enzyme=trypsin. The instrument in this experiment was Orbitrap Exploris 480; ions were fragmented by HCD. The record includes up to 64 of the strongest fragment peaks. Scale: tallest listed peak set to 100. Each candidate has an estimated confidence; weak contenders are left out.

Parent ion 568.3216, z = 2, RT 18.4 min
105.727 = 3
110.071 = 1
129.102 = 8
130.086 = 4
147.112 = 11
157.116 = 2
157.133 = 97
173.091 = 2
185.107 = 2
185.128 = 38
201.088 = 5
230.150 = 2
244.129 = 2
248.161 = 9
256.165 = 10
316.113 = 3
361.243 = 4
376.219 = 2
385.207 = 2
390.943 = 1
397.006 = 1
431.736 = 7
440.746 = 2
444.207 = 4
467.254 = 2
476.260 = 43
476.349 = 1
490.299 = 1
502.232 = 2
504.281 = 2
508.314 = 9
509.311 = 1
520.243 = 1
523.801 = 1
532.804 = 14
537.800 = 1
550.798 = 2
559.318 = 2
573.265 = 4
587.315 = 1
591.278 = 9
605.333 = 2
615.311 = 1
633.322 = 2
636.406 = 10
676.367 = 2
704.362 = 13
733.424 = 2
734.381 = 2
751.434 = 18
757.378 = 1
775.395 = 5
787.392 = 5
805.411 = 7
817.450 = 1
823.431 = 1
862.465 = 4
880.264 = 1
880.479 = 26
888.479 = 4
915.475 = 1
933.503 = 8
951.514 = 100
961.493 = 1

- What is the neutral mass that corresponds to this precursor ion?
  Using (m/z − 1.00728) × 2, the mass is 1134.629 Da.

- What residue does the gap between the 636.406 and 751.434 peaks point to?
  Taking the difference yields 115.028, in agreement with aspartate (D), residue mass 115.027.

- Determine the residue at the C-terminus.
  K, lysine.

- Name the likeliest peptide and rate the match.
  AIAEDKFLTK
P(correct): 0.99

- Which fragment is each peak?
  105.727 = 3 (unknown)
110.071 = 1 (unknown)
129.102 = 8 (y1-H2O)
130.086 = 4 (y1-NH3)
147.112 = 11 (y1)
157.116 = 2 (unknown)
157.133 = 97 (a2)
173.091 = 2 (int(AE-CO))
185.107 = 2 (unknown)
185.128 = 38 (b2)
201.088 = 5 (int(AE))
230.150 = 2 (y2-H2O)
244.129 = 2 (int(DK))
248.161 = 9 (y2)
256.165 = 10 (b3)
316.113 = 3 (int(AED))
361.243 = 4 (y3)
376.219 = 2 (y6++)
385.207 = 2 (b4)
390.943 = 1 (unknown)
397.006 = 1 (unknown)
431.736 = 7 (y7-H2O++)
440.746 = 2 (y7++)
444.207 = 4 (int(AEDK))
467.254 = 2 (y8-H2O++)
476.260 = 43 (y8++)
476.349 = 1 (unknown)
490.299 = 1 (y4-H2O)
502.232 = 2 (unknown)
504.281 = 2 (int(DKFL))
508.314 = 9 (y4)
509.311 = 1 (unknown)
520.243 = 1 (int(EDKF))
523.801 = 1 (y9-H2O++)
532.804 = 14 (y9++)
537.800 = 1 (unknown)
550.798 = 2 (unknown)
559.318 = 2 (precursor-H2O++)
573.265 = 4 (unknown)
587.315 = 1 (unknown)
591.278 = 9 (unknown)
605.333 = 2 (unknown)
615.311 = 1 (unknown)
633.322 = 2 (unknown)
636.406 = 10 (y5)
676.367 = 2 (unknown)
704.362 = 13 (unknown)
733.424 = 2 (y6-H2O)
734.381 = 2 (unknown)
751.434 = 18 (y6)
757.378 = 1 (b7-H2O)
775.395 = 5 (b7)
787.392 = 5 (unknown)
805.411 = 7 (unknown)
817.450 = 1 (unknown)
823.431 = 1 (unknown)
862.465 = 4 (y7-H2O)
880.264 = 1 (unknown)
880.479 = 26 (y7)
888.479 = 4 (b8)
915.475 = 1 (unknown)
933.503 = 8 (y8-H2O)
951.514 = 100 (y8)
961.493 = 1 (unknown)

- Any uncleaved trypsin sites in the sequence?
  The chain stayed uncut after K6, which makes 1.

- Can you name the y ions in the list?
  y1, y2, y3, y4, y5, y6, y7, y8 and y9.